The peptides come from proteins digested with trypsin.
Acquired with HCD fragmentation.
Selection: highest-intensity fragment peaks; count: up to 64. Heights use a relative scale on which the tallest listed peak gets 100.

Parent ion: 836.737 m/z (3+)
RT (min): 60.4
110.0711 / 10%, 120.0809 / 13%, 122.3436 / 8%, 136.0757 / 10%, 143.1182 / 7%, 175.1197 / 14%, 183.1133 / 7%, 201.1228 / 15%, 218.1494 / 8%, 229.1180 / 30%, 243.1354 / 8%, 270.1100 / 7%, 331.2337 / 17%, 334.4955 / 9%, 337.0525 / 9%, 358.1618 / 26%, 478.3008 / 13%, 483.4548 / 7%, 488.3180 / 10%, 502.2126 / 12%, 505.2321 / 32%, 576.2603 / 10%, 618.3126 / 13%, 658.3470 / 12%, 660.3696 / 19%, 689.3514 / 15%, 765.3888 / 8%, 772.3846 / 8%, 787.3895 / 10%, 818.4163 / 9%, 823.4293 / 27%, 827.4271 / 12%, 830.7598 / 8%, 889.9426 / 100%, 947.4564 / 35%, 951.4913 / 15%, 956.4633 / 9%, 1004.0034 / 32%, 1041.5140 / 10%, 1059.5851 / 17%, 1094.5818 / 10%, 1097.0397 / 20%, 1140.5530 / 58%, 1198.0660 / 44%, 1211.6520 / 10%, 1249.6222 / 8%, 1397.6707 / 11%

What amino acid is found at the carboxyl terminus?
Arginine [R].

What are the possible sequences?
IDSGELDPERMGSGIQYGDISLR (99%)

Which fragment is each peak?
136.08 = imm Y | 175.12 = y1 | 201.12 = a2 | 229.12 = b2 | 243.14 = int(EL) | 358.16 = int(ELD) | 488.32 = y4 | 502.21 = b5 | 660.37 = y6 | 823.43 = y7 | 889.94 = y16++ | 947.46 = y17++ | 951.49 = y8 | 1004.00 = y18++ | 1097.04 = y20++ | 1140.55 = y21++ | 1198.07 = y22++